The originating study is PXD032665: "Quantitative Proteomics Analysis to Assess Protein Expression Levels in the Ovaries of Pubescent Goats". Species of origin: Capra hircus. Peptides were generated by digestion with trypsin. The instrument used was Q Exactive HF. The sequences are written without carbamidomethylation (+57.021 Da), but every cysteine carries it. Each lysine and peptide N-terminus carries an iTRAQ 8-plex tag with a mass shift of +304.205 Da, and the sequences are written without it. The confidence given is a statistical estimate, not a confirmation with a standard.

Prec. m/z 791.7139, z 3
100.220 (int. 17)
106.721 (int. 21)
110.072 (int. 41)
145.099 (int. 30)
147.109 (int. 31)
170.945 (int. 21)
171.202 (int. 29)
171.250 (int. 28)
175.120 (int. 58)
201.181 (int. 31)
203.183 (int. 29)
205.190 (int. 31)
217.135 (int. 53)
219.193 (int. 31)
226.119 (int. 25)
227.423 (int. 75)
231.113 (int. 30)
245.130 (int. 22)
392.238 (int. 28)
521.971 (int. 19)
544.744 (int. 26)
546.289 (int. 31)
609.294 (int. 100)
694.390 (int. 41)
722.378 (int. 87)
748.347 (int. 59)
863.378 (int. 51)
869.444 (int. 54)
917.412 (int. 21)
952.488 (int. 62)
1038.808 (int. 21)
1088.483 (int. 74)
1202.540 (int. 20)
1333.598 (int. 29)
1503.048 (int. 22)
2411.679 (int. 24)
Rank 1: SCGLFTAPFPQDSDELER (confident, 99%)
Mods: only the fixed ones | Molecular formula: C96[13C]7H157N26[15N]O35S | Theoretical neutral mass: 2372.1261 Da | Error: -2.6 ppm | Intensity explained: 53% | Backbone bonds with an ion: 9 of 17 | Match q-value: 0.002
Identified fragments: y1 175.12; y4 546.29; y6 748.35; y7 863.38; y9 1088.48; y9++ 544.74; b1 392.24; b3 609.29; b4 722.38; b5 869.44; b6-H2O 952.49; int PF-CO 217.14; int PQ 226.12; int PF 245.13